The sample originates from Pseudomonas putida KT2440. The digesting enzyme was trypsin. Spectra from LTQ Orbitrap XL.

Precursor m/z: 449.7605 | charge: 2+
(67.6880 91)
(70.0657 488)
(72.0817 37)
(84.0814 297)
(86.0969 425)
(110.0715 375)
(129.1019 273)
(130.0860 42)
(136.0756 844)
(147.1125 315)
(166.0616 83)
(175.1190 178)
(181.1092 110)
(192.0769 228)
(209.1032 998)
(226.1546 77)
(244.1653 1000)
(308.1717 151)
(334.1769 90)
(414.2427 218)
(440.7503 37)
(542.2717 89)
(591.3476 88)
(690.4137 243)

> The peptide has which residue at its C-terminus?
The residue is lysine (K).

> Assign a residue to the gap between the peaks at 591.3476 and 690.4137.
The peaks are 99.0661 apart, matching valine (V) with residue mass 99.0684.

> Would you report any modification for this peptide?
Nope.

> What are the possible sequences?
AHVAYLPK
P(correct): 99%
Alternative assignments: none in contention

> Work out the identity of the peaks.
70.0657 = imm P, 72.0817 = imm V, 84.0814 = imm K-NH3, 86.0969 = imm L/I, 110.0715 = imm H, 129.1019 = y1-H2O+, 130.0860 = y1-NH3+, 136.0756 = imm Y, 147.1125 = y1+, 181.1092 = a2+, 209.1032 = b2+, 226.1546 = y2-H2O+, 244.1653 = y2+, 308.1717 = b3+, 334.1769 = internal-VAY, 414.2427 = y7++, 440.7503 = precursor-H2O++, 542.2717 = b5+, 591.3476 = y5+, 690.4137 = y6+

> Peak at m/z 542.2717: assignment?
That's b5+ at m/z 542.2717, in other words the first 5 residues (AHVAY), charge 1+.

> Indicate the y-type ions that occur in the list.
y1, y2, y5, y6 and y7.

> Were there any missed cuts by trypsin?
No missed cleavages.